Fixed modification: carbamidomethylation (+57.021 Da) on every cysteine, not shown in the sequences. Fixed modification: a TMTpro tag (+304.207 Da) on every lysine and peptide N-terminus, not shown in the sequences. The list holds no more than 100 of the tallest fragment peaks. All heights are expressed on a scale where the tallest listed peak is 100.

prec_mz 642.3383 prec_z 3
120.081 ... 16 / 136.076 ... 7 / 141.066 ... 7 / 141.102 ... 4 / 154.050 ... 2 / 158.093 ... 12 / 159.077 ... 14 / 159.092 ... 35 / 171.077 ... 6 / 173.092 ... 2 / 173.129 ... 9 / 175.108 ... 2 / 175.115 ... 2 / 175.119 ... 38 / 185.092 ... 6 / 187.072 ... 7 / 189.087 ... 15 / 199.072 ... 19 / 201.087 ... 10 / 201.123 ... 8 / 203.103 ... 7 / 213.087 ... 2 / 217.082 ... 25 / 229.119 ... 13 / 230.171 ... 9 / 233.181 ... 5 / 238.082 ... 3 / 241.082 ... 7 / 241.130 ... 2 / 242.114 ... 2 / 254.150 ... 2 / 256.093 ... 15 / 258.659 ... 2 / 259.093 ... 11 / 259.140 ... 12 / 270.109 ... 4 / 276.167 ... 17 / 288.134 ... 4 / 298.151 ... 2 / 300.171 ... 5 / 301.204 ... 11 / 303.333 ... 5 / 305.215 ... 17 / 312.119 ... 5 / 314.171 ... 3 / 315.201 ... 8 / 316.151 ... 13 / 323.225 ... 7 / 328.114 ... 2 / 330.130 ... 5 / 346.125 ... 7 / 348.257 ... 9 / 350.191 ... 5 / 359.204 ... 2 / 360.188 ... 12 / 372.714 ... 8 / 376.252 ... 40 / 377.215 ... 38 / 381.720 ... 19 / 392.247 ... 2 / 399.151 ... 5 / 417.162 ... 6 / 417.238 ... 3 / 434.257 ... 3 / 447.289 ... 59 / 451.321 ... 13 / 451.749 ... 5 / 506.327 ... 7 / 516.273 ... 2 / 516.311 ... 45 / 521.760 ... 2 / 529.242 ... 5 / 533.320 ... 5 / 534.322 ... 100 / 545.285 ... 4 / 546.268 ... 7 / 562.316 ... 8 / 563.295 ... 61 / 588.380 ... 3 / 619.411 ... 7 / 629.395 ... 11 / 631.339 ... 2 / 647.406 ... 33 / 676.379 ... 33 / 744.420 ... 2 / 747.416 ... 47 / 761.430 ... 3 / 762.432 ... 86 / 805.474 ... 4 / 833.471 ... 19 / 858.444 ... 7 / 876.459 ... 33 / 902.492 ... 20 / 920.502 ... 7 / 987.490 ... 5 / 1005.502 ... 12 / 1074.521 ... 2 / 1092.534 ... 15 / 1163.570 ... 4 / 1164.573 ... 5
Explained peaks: {"y1": 175.119, "y2": 276.167, "y3": 377.215, "y4": 563.295, "y5": 676.379, "y6": 747.416, "y7": 876.459, "y8": 1005.502, "y9": 1092.534, "y10": 1163.570, "b1": 376.252, "b2": 447.289, "b3": 534.322, "b4": 647.406, "b5": 762.432, "b6": 833.471, "b7": 920.502, "y1-17": 158.093, "y2-17": 259.140, "y3-18": 359.204, "y3-17": 360.188, "y4-18": 545.285, "y4-17": 546.268, "y7-18": 858.444, "y8-18": 987.490, "y9-18": 1074.521, "b3-18": 516.311, "b4-18": 629.395, "b5-18": 744.420, "b7-18": 902.492, "a1": 348.257, "a3": 506.327, "a4": 619.411, "a6": 805.474, "internal AS-18": 141.066, "internal AS": 159.077, "internal EA-28": 173.092, "internal SL-28": 173.129, "internal TT-28": 175.108, "internal TT-18": 185.092, "internal DA": 187.072, "internal SE-28": 189.087, "internal SE-18": 199.072, "internal EA": 201.087, "internal SL": 201.123, "internal TT": 203.103, "internal SE": 217.082, "internal LD": 229.119, "internal EE-18": 241.082, "internal EE": 259.093, "internal WT": 288.134, "internal LW": 300.171, "internal EEA-18": 312.119, "internal EAL": 314.171, "internal SLD": 316.151, "internal SEE-18": 328.114, "internal EEA": 330.130, "internal SEE": 346.125, "internal ASEE": 417.162, "immonium W": 159.092, "intact tag": 305.215, "y10+i": 1164.573}
Sequence: AASLDASEEALWTTR
Confidence: firm
Monoisotopic mass: 1923.9863 Da | Bonds covered: 14 of 14 | Protein: Long-chain-fatty-acid--CoA ligase ACSBG1 (Acsbg1, Q924N5) | Protein positions: 68-82 | Protein's organism: Rattus norvegicus | Neutral mass: 1923.993 Da | Order taken from the database: none

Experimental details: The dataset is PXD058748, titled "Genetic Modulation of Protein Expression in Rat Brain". The sample under study is from Rattus norvegicus. Experimental condition: material: whole brain. Enzyme used for proteolysis: trypsin. Mass spectrometer: Orbitrap Fusion. Fragmentation method: HCD.